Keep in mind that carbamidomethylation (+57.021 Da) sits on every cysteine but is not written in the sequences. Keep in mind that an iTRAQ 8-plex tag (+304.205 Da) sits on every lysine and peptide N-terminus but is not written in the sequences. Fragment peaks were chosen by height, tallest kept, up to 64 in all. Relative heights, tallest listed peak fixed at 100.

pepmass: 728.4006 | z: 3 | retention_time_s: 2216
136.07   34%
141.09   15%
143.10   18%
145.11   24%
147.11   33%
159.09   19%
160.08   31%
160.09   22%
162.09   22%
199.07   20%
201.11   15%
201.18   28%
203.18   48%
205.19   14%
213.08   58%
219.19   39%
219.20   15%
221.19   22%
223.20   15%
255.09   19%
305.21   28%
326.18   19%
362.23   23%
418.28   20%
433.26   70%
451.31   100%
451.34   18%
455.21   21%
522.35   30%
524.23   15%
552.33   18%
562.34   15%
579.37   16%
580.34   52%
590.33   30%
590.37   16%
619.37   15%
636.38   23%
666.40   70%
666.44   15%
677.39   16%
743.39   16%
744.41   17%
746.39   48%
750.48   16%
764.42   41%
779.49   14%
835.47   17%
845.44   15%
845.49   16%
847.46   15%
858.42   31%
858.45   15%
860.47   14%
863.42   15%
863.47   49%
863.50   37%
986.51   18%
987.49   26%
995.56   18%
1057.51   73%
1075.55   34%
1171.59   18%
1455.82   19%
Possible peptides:
#1 GIDSSVPDIESLSQK: 0.99
Modifications: only the fixed ones; Calculated mass: 2182.1943 Da; Precursor error: -6.5 ppm; Explained intensity: 31%; Protein: Remodeling and spacing factor 1 (Rsf1, E9PWW9); Position in protein: 516-530; Taxon: Mus musculus; Precursor neutral mass: 2182.180 Da
Labelled peaks:
* 305.21 = intact tag
* 362.23 = b1
* 451.31 = y1
* 455.21 = PDIE internal
* 562.34 = a3
* 579.37 = y2
* 590.33 = b3
* 666.40 = y3
* 677.39 = b4
* 746.39 = b5-H2O
* 764.42 = b5
* 779.49 = y4
* 835.47 = a6
* 863.47 = b6
* 995.56 = y6
* 1075.55 = b8

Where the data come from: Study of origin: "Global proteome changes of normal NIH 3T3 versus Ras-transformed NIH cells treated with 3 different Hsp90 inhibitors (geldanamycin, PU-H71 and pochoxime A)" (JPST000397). The sample was taken from Mus musculus. Experimental condition: material: cultured fibroblast cells; time: 24 h treatment; medium: DMEM with 10% fetal bovine serum; mixed in run: normal NIH-3T3 and Ras-transformed NIH-3T3 cells treated with vehicle (DMSO), geldanamycin, PU-H71 or pochoxime A. The enzyme used for digestion was trypsin. The measurements were made on TripleTOF 5600.